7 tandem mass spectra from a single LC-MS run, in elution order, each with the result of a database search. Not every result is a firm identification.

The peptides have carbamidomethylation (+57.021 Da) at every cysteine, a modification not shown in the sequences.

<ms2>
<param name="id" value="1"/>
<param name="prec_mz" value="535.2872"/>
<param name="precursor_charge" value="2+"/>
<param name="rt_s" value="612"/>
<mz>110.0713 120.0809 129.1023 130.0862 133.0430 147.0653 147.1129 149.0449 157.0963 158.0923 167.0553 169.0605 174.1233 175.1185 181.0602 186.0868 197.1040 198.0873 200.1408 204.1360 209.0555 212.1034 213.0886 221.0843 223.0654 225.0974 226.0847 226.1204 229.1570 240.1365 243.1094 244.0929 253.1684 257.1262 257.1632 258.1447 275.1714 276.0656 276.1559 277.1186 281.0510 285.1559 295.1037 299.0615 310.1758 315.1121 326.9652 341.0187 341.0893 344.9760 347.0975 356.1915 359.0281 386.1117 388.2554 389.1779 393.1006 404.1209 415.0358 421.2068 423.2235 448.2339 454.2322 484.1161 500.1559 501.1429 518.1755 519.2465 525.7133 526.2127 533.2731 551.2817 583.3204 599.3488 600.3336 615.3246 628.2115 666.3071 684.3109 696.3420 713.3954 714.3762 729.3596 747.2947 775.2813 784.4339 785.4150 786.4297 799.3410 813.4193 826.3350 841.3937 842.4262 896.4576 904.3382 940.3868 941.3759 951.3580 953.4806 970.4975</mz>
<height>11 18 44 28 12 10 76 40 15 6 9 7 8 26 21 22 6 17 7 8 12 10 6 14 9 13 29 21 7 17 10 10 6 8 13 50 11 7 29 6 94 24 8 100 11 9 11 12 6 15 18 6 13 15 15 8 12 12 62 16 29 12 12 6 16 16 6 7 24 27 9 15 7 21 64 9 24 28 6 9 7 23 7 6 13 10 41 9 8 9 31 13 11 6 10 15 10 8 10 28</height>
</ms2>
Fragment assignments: 147.1129: y1 +K, 275.1714: y2 +Q, 388.2554: y3 +L, 600.3336: y5 +PN[Deamidated], 714.3762: y6 +N, 785.4150: y7 +A, 970.4975: y9 +GQ, 157.0963: b2 +VG, 285.1559: b3 +Q, 356.1915: b4 +A, 130.0862: y1-NH3, 258.1447: y2-NH3, 129.1023: a2, 257.1632: a3, 257.1262: internal GQA, 454.2322: internal PN[Deamidated]LQ
Putative IDs: {"VGQANPN[Deamidated]LQK": 0.85, "VGQAN[Deamidated]PNLQK": 0.15}
The doubt is over which residue is modified.
Formula: C45H76N14O16 | Theoretical neutral mass: 1068.5564 Da | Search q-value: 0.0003

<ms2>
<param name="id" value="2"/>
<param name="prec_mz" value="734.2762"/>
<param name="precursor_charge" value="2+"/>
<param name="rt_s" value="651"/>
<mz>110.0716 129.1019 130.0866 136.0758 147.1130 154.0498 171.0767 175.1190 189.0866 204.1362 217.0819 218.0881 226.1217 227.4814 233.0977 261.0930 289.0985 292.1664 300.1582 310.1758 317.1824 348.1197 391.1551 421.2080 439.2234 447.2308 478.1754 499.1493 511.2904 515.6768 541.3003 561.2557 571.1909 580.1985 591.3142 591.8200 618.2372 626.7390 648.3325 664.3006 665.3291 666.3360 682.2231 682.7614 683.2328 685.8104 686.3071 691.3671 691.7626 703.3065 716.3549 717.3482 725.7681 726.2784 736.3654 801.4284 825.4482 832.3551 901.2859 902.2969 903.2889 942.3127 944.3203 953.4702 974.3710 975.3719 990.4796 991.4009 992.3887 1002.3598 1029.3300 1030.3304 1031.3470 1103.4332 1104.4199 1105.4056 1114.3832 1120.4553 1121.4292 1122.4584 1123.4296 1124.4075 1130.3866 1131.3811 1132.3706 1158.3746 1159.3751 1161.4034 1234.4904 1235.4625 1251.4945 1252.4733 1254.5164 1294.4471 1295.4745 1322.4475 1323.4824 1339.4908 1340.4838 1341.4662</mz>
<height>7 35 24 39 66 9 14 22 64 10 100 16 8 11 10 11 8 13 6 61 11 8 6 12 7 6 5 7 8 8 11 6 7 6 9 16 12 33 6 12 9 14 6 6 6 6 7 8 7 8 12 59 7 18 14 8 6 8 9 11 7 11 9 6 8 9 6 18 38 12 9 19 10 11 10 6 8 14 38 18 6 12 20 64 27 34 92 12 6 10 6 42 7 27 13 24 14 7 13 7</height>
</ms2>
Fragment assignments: 147.1130: y1 +K, 310.1758: y2 +Y, 439.2234: y3 +E, 1120.4553: y8, 1251.4945: y9 +M, 217.0819: b2 +SE, 348.1197: b3 +M, 499.1493: b4 +E[Cation:Na], 901.2859: b7 +CQN, 1029.3300: b8 +Q, 1158.3746: b9 +E, 129.1019: y1-H2O, 130.0866: y1-NH3, 292.1664: y2-H2O, 421.2080: y3-H2O, 664.3006: y5-NH3, 189.0866: a2, 1130.3866: a9, 725.7681: prec-NH3(2+), 136.0758: imm Y
Putative IDs: {"SEMECQNQEYK plus a sodium ion in place of a proton (+21.982 Da), site not determined": 0.90}

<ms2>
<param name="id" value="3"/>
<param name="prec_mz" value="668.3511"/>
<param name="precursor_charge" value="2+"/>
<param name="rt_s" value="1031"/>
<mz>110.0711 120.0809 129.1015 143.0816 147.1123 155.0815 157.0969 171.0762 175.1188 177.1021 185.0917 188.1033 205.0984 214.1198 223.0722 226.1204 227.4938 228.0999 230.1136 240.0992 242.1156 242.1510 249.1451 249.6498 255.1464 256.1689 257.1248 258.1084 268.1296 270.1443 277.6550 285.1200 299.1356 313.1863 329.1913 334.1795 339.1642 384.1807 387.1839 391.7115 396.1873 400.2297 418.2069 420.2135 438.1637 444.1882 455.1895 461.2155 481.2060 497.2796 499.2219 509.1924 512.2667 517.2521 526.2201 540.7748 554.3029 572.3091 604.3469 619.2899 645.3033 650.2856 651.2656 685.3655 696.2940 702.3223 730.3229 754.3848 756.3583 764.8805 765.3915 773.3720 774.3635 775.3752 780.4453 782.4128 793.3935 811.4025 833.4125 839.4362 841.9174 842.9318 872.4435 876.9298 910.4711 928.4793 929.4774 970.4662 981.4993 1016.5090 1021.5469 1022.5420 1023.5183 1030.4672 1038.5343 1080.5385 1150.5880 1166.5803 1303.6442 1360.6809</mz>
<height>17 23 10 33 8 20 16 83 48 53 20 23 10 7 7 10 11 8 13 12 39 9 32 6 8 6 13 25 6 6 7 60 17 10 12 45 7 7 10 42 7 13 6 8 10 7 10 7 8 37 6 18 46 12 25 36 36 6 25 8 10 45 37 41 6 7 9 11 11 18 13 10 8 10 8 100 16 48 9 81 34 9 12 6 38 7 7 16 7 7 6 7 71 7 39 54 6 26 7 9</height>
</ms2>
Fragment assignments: 175.1188: y1 +R, 572.3091: y6, 685.3655: y7 +P[Oxidation], 782.4128: y8 +P, 391.7115: y8(2+), 839.4362: y9 +G, 910.4711: y10 +A, 1023.5183: y11 +P[Oxidation], 512.2667: y11(2+), 1080.5385: y12 +G, 540.7748: y12(2+), 143.0816: b2 +AA, 256.1689: b3 +L, 313.1863: b4 +G, 497.2796: b6 +P[Oxidation]A, 554.3029: b7 +G, 765.3915: y8-NH3, 226.1204: internal AGP, 228.0999: internal P[Oxidation]GG, 242.1156: internal GP[Oxidation]A, 242.1510: internal ALG, 268.1296: internal GPP[Oxidation], 285.1200: internal GGP[Oxidation]G, 299.1356: internal GP[Oxidation]AG, 339.1642: internal P[Oxidation]AGP
Putative IDs: {"AALGP[Oxidation]AGPP[Oxidation]GGP[Oxidation]GLR": 0.75, "another sequence or form": 0.25}

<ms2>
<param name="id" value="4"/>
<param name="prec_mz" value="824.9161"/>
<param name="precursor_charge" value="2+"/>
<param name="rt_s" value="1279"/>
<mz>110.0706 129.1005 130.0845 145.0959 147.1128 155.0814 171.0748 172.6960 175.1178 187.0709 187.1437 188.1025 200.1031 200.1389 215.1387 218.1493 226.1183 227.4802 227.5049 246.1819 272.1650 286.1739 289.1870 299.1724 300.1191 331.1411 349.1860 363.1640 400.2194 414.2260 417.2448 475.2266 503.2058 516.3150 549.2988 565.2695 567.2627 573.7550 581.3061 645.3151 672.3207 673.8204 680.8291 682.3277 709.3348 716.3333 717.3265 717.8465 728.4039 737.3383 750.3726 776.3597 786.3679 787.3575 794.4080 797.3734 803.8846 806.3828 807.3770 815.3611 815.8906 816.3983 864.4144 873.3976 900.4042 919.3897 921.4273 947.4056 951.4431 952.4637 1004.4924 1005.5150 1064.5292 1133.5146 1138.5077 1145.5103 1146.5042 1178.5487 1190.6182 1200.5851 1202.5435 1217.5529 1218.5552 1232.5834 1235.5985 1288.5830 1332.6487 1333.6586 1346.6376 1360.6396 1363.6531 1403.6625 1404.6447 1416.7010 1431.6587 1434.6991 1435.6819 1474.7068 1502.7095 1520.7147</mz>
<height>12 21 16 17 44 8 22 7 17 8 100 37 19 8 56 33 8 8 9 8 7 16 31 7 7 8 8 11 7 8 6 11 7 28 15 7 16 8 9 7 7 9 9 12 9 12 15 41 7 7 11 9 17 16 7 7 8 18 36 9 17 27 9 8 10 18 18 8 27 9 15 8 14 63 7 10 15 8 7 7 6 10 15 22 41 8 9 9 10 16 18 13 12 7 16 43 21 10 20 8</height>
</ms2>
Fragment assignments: 147.1128: y1 +K, 218.1493: y2 +A, 289.1870: y3 +A, 417.2448: y4 +Q, 516.3150: y5 +V, 750.3726: y7 +PD[Cation:Na], 864.4144: y8 +N, 951.4431: y9 +S, 1064.5292: y10 +L, 1235.5985: y12 +GN, 1363.6531: y13 +Q, 682.3277: y13(2+), 1434.6991: y14 +A, 717.8465: y14(2+), 215.1387: b2 +TI, 286.1739: b3 +A, 1133.5146: b11, 1232.5834: b12 +V, 1360.6396: b13 +Q, 1431.6587: b14 +A, 1502.7095: b15 +A, 129.1005: y1-H2O, 130.0845: y1-NH3, 200.1389: y2-H2O, 272.1650: y3-NH3, 400.2194: y4-NH3, 1218.5552: y12-NH3, 1346.6376: y13-NH3, 673.8204: y13-NH3(2+), 1416.7010: y14-H2O, 709.3348: y14-NH3(2+), 187.1437: a2, 1332.6487: a13, 816.3983: prec-NH3(2+), 200.1031: internal AQ, 299.1724: internal VQA, 1333.6586: a13 13C
Putative IDs: {"TIAQGNLSNPDVQAAK and a sodium ion in place of a proton (+21.982 Da), position not fixed by the fragments": 0.90}

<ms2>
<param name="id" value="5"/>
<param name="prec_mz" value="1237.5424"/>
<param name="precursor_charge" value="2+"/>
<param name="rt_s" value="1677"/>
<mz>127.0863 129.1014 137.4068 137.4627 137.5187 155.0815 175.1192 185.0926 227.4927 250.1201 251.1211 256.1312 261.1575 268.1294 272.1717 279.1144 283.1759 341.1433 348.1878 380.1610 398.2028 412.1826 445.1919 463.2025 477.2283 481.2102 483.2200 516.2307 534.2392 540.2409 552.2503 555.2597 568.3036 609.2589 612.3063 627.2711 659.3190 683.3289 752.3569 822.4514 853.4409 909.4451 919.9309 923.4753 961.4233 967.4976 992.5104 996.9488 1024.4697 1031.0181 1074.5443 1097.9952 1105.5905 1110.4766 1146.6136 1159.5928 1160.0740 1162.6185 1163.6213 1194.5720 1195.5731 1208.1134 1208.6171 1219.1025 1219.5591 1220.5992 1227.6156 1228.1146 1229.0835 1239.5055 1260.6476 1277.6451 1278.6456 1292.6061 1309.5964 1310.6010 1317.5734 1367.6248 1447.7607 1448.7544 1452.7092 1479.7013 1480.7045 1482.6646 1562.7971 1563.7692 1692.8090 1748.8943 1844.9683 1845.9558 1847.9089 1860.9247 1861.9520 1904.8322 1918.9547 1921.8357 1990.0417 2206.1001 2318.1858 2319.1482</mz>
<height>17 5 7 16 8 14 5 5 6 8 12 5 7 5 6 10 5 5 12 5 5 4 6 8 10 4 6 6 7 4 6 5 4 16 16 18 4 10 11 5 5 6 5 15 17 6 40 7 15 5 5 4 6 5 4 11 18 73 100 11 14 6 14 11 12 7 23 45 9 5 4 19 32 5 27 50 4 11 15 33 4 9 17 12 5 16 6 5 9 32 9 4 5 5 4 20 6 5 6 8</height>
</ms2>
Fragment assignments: 261.1575: y2 +NK, 348.1878: y3 +S, 477.2283: y4 +E, 752.3569: y6 +FQ, 1110.4766: y9 +NED, 1239.5055: y10 +E, 1367.6248: y11 +K, 1921.8357: y16, 961.4233: y16(2+), 996.9488: y17(2+) +A, 1097.9952: y19(2+) +TT, 279.1144: b2 +MF, 380.1610: b3 +T, 481.2102: b4 +T, 552.2503: b5 +A, 129.1014: y1-H2O, 1904.8322: y16-NH3, 463.2025: b4-H2O, 534.2392: b5-H2O, 251.1211: a2
Putative IDs: {"MFTTAPDQVDKENEDFQESNK isolated at M+1": 0.90}
Formula: C104H157N27O41S | Theoretical neutral mass: 2472.0751 Da | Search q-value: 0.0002 | Protein's organism: Bos taurus

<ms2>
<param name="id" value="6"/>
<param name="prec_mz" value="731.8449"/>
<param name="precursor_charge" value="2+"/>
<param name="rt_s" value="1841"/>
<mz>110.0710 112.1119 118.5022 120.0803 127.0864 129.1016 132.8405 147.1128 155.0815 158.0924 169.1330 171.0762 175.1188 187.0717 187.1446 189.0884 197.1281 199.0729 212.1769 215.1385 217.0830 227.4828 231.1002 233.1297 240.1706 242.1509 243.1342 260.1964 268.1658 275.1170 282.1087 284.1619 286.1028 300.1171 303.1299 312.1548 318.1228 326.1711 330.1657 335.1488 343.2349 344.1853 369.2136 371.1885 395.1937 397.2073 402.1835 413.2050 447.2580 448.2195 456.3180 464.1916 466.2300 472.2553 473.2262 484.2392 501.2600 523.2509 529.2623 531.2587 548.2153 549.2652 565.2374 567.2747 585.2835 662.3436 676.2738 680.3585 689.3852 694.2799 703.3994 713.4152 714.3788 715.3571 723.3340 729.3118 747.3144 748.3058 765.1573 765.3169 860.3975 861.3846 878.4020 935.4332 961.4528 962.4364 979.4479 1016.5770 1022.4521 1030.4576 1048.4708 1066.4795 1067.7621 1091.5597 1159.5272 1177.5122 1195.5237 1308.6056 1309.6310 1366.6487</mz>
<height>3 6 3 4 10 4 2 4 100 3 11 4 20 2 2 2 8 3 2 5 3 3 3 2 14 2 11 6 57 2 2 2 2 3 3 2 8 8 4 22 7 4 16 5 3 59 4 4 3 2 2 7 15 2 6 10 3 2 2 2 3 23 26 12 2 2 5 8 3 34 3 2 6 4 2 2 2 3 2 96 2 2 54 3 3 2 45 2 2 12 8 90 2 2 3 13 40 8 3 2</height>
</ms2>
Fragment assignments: 175.1188: y1 +R, 335.1488: y2 +C, 464.1916: y3 +E, 565.2374: y4 +T, 694.2799: y5 +E, 765.3169: y6 +A, 878.4020: y7 +L, 979.4479: y8 +T, 1066.4795: y9 +S, 1195.5237: y10 +E, 1308.6056: y11 +L, 155.0815: b2 +[Delta:H(2)C(2)]-AG, 268.1658: b3 +L, 397.2073: b4 +E, 484.2392: b5 +S, 585.2835: b6 +T, 158.0924: y1-NH3, 318.1228: y2-NH3, 548.2153: y4-NH3, 676.2738: y5-H2O, 747.3144: y6-H2O, 860.3975: y7-H2O, 1048.4708: y9-H2O, 1177.5122: y10-H2O, 466.2300: b5-H2O, 567.2747: b6-H2O, 680.3585: b7-H2O, 127.0864: a2, 240.1706: a3, 369.2136: a4, 723.3340: prec-NH3(2+), 171.0762: internal ST-H2O, 187.1446: internal TL-CO, 189.0884: internal ST, 197.1281: internal TL-H2O, 199.0729: internal ES-H2O, 215.1385: internal TL, 217.0830: internal ES, 243.1342: internal LE, 312.1548: internal LES-H2O, 330.1657: internal LES
Putative IDs: {"[Delta:H(2)C(2)]-AGLESTLAETECR": 0.90}
Theoretical neutral mass: 1461.6770 Da | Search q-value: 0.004

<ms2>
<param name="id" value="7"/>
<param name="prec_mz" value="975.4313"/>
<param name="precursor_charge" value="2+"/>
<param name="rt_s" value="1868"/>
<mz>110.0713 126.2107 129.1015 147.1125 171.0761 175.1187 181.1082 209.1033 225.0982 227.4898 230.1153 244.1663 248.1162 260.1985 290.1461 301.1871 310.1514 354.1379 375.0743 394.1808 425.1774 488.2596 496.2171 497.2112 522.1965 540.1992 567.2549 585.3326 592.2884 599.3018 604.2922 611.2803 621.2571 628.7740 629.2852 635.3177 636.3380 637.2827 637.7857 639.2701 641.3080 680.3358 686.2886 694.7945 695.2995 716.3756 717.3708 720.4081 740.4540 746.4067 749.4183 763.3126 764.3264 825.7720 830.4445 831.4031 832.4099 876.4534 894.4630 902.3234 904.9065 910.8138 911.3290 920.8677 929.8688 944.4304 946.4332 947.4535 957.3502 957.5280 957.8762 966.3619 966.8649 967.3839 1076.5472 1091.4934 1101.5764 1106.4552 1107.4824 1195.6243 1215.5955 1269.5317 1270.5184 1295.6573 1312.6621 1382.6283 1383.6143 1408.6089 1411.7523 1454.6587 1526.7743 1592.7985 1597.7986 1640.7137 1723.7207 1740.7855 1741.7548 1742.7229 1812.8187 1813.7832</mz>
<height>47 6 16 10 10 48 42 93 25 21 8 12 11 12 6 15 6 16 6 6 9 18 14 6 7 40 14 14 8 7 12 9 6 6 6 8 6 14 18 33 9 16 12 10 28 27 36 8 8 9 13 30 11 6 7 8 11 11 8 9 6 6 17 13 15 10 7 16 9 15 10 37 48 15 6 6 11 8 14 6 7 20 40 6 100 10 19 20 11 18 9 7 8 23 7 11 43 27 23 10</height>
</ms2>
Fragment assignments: 175.1187: y1 +R, 290.1461: y2 +D, 585.3326: y5 +PVV, 716.3756: y6 +M, 831.4031: y7 +D, 946.4332: y8 +D, 1106.4552: y9 +C, 1269.5317: y10 +Y, 1382.6283: y11 +I, 1740.7855: y15, 209.1033: b2 +HA, 310.1514: b3 +T, 496.2171: b5 +GE, 567.2549: b6 +A, 680.3358: b7 +I, 1723.7207: y15-NH3, 181.1082: a2, 230.1153: internal ATG, 110.0713: imm H, 832.4099: y7 13C
Putative IDs: {"HATGEAIYCDDMPVVDR isolated at M+1": 0.99}
Formula: C81H125N23O29S2 | Theoretical neutral mass: 1947.8455 Da | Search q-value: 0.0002 | Protein's organism: Bos taurus

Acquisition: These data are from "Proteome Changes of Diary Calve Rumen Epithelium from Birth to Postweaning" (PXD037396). The specimen is from Bos taurus. Experimental condition: strain: Holstein; material: rumen epithelium. The protease here was trypsin. Mass spectrometer Q Exactive HF, fragmentation HCD.